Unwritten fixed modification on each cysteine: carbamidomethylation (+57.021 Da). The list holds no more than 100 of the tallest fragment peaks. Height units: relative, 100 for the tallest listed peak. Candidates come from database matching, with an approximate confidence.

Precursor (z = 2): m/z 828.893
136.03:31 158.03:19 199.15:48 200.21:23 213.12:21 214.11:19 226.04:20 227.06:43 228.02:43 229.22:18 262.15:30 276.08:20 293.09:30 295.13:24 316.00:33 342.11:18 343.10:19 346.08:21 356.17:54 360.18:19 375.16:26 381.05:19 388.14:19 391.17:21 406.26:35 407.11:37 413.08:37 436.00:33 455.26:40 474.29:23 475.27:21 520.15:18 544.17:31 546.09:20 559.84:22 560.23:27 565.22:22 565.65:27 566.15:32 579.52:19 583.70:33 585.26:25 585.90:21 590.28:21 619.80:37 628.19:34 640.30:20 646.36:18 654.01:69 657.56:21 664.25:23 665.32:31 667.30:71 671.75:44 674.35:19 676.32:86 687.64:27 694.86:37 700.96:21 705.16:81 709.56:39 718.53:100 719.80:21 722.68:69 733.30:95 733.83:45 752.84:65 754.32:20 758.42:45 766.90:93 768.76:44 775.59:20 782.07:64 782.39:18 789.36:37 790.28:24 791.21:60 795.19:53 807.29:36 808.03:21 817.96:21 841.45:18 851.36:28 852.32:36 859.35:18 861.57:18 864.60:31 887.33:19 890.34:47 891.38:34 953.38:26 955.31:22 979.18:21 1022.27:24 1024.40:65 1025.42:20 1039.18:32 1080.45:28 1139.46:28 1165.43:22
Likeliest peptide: LNYEIATSTVECEK (90%)
PTMs: only the fixed ones | Calculated mass: 1655.7713 Da | Explained intensity: 11% | Bonds covered: 10 of 13 | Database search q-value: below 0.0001 | Protein: FAD dependent oxidoreductase (Tery_2018, Q113Q8) | Position in protein: 249-262 | Protein's organism: Trichodesmium erythraeum | Observed mass: 1655.771 Da | Order taken from the database: L1-N2, S8-T9, E13-K14
Ion assignments:
m/z 136.03: imm. Y
m/z 228.02: b_2
m/z 276.08: y_2
m/z 391.17: b_3
m/z 436.00: y_3
m/z 520.15: b_4
m/z 565.22: y_4
m/z 646.36: y_5-H2O
m/z 664.25: y_5
m/z 852.32: y_7
m/z 953.38: y_8
m/z 1024.40: y_9
m/z 1025.42: y_9 13C

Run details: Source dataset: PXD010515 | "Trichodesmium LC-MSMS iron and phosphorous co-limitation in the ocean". The sample originates from Trichodesmium erythraeum IMS101. Trichodesmium erythraeum IMS101 was grown under replete, iron-limited, phosphorus-limited and Fe/P co-limited conditions. Cell lines had been selected under 380 or 750 ppm CO2 for about 7 years. The study compares label-free proteomes across nutrient and CO2 treatments with three biological replicates each. Recorded for this sample: strain: IMS101. The enzyme used for digestion was trypsin. The instrument used was Orbitrap Fusion. Fragment masses are of low resolution, good to about 0.5 m/z.